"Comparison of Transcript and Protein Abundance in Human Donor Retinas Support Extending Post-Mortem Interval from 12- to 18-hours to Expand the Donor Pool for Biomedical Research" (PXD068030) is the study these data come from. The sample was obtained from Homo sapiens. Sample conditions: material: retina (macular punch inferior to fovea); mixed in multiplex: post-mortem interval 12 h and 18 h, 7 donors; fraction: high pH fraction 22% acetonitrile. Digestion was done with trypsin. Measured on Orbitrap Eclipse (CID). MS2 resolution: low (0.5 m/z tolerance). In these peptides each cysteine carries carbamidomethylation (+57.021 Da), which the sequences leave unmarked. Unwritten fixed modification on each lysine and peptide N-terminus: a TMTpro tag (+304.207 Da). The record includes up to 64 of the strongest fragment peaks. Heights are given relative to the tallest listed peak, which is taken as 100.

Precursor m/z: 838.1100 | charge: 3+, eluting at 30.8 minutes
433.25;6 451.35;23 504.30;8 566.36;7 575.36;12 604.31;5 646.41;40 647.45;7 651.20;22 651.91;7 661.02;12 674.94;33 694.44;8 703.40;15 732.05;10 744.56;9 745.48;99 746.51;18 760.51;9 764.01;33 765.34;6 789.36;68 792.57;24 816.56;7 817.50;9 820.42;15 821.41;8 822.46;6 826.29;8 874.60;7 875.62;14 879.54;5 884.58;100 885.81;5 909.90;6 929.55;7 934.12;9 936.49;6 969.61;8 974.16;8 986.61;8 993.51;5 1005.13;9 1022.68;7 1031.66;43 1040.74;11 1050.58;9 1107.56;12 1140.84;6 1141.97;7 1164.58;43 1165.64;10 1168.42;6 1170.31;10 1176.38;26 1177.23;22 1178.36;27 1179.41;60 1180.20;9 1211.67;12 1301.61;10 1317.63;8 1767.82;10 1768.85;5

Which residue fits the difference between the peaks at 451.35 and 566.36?
With a residue mass of 115.03, aspartate (D) matches the gap of 115.01.

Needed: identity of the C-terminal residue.
Lysine [K].

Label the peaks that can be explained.
451.35 is y1; 566.36 is y2; 694.44 is y3; 765.34 is y4; 879.54 is y6; 936.49 is y7; 993.51 is y8; 1050.58 is y9; 1107.56 is y10; 1164.58 is y11; 1301.61 is y12; 651.20 is y12 2+; 764.01 is y15 2+; 792.57 is y16 2+; 1767.82 is y18; 884.58 is y18 2+; 934.12 is y19 2+; 969.61 is y20 2+; 1005.13 is y21 2+; 1040.74 is y22 2+; 433.25 is b2; 504.30 is b3; 575.36 is b4; 646.41 is b5; 745.48 is b6; 929.55 is b8; 986.61 is b9; 1140.84 is b11; 1211.67 is b12; 674.94 is b13 2+; 703.40 is b14 2+; 732.05 is b15 2+; 760.51 is b16 2+; 789.36 is b17 2+; 817.50 is b18 2+; 874.60 is b20 2+; 909.90 is b21 2+; 974.16 is b22 2+; 1031.66 is b23 2+; 875.62 is y18-H2O 2+; 1022.68 is b23-H2O 2+; 647.45 is b5 13C; 746.51 is b6 13C; 1165.64 is y11 13C; 1768.85 is y18 13C

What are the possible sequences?
1. GAAAAVPSGPGAHGGGGGGGAQDK | 99%

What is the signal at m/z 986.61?
m/z 986.61 represents b9, namely the first 9 residues (GAAAAVPSG), charge 1+.

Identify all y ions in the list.
y1, y2, y3, y4, y6, y7, y8, y9, y10, y11, y12, y15, y16, y18, y19, y20, y21 and y22.

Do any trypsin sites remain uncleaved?
No missed cleavages.